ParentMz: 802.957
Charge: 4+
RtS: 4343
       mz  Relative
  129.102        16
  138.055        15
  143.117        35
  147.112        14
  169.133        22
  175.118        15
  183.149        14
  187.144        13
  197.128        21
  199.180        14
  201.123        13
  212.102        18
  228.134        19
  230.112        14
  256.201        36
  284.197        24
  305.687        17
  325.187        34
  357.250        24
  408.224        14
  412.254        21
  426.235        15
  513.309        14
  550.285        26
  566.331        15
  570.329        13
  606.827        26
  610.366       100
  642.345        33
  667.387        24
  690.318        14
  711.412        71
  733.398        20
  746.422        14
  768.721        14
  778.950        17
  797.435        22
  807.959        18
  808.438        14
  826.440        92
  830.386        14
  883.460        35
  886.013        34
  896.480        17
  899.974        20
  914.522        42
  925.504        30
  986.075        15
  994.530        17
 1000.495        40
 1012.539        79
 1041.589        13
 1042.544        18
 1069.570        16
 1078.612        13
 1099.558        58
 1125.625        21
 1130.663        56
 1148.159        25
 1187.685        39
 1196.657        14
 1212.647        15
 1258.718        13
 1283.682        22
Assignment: [Carbamidomethyl]-IIQTAQTTPVQTVTIVQQAPLGQHQLPIK
Probability: 0.35
What each peak is: 147.112 -> y1, 357.250 -> y3, 1130.663 -> y10, 778.950 -> y14 2+, 886.013 -> y16 2+, 986.075 -> y18 2+, 1148.159 -> y21 2+, 284.197 -> b2, 412.254 -> b3, 513.309 -> b4, 129.102 -> y1-H2O, 1041.589 -> y19-NH3 2+, 566.331 -> b5-H2O, 896.480 -> b8-H2O, 994.530 -> b9-NH3, 143.117 -> a1, 256.201 -> a2, 325.187 -> internal-PVQ, 426.235 -> internal-TPVQ

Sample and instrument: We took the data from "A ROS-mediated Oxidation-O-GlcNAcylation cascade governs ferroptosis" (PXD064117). Source species: Homo sapiens. Recorded for this sample: material: immunoprecipitated FOXK2 protein; extract: FOXK2 immunoprecipitation, S-Trap digest. The sample was digested using trypsin. Measured on Orbitrap Fusion Lumos (HCD).